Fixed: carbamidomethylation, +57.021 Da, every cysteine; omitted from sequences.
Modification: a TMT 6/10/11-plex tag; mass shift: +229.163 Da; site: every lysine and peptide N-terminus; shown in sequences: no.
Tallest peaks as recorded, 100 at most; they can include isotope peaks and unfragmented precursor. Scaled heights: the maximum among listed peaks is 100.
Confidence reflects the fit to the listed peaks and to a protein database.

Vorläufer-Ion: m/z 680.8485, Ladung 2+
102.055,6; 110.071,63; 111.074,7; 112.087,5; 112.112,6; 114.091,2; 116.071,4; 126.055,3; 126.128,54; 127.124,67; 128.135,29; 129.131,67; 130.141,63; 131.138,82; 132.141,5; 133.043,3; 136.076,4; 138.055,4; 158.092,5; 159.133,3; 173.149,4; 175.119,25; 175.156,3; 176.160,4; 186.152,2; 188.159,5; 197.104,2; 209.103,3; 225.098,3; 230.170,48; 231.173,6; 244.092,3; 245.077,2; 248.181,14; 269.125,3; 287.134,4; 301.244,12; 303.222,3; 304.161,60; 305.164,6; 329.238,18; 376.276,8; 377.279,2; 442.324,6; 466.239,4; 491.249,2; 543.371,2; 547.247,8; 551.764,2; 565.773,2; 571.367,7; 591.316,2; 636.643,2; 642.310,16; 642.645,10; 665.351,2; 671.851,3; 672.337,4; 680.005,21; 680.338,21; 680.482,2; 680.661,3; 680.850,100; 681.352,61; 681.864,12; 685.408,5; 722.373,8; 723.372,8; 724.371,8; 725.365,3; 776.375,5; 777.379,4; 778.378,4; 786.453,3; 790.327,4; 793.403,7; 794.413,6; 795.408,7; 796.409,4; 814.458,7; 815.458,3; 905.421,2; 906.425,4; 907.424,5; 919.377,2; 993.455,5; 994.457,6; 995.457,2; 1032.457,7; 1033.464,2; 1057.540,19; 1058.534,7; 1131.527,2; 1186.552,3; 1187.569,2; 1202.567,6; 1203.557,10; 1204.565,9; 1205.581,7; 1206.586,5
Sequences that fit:
  VIENEAGDER | 99%
Elemental formula: C53[13C]4H94N15[15N]O22; Theoretical neutral mass: 1359.6833 Da; Cleavages seen: 7 of 9; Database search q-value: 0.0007
Peak identities: 102.055 imm E, 112.087 imm R-NH3, 126.128 tag reporter, 127.124 tag reporter, 128.135 tag reporter, 129.131 tag reporter, 130.141 tag reporter, 131.138 tag reporter, 132.141 tag reporter isotope, 158.092 y1-NH3, 175.119 y1, 230.170 whole tag, 231.173 whole tag isotope, 244.092 int. AGD, 287.134 y2-NH3, 301.244 a1, 304.161 y2, 305.164 y2 isotope, 329.238 b1, 442.324 b2, 543.371 a3, 547.247 y5, 571.367 b3, 671.851 precursor-H2O^2+, 672.337 precursor-NH3^2+, 680.850 precursor^2+, 681.352 precursor^2+ isotope, 685.408 b4, 786.453 a5, 790.327 y7, 814.458 b5, 815.458 b5 isotope, 919.377 y8, 1032.457 y9, 1033.464 y9 isotope, 1057.540 b8, 1058.534 b8 isotope

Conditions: Species of origin: Bos taurus. The sample was digested using trypsin. What were the spectra measured on? Q Exactive.